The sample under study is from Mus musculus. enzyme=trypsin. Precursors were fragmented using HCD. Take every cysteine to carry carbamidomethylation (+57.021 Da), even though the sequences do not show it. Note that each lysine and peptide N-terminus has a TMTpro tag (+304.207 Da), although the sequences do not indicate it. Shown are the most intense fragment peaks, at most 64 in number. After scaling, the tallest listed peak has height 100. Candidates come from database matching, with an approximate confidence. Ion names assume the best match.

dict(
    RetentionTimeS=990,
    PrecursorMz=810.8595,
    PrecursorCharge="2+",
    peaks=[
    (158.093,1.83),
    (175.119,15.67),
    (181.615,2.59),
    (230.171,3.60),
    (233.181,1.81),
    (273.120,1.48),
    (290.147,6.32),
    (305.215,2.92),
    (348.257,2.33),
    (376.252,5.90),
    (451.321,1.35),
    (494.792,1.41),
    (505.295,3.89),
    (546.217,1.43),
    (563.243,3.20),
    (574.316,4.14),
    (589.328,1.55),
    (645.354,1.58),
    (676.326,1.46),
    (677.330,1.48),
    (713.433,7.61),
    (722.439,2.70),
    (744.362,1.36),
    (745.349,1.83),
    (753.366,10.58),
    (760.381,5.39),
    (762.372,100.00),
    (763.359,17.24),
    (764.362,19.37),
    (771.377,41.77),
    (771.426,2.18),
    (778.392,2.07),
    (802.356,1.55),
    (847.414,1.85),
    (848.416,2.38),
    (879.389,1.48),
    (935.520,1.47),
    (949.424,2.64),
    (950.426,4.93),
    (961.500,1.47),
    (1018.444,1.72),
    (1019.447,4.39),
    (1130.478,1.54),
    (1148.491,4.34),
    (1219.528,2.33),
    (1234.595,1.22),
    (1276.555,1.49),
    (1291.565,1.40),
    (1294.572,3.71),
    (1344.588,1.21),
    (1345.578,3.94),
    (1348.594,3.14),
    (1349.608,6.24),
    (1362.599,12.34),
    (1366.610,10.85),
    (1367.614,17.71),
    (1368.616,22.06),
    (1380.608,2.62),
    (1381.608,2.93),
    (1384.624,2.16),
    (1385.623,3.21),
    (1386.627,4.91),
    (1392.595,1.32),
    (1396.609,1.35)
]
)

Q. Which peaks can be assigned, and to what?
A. y1 (175.119), y2 (290.147), y5 (563.243), y6 (676.326), y7 (763.359), y9 (949.424), b1 (376.252), b2 (505.295), y1-NH3 (158.093), y2-NH3 (273.120), y5-NH3 (546.217), y7-H2O (745.349), y10-H3PO4 (1018.444), b3-H3PO4 (574.316), b4-H3PO4 (645.354), b5-H3PO4 (760.381), b6-H3PO4 (847.414), a1 (348.257), cleaved tag (305.215)

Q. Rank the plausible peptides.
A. AES(ph)ADSLGSEDR
Est. probability: 0.99

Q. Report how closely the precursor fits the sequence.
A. The error is +2.7 ppm relative to the theoretical m/z of 810.8573.

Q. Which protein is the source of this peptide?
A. Anillin (Anln, Q8K298), residues 651 to 662.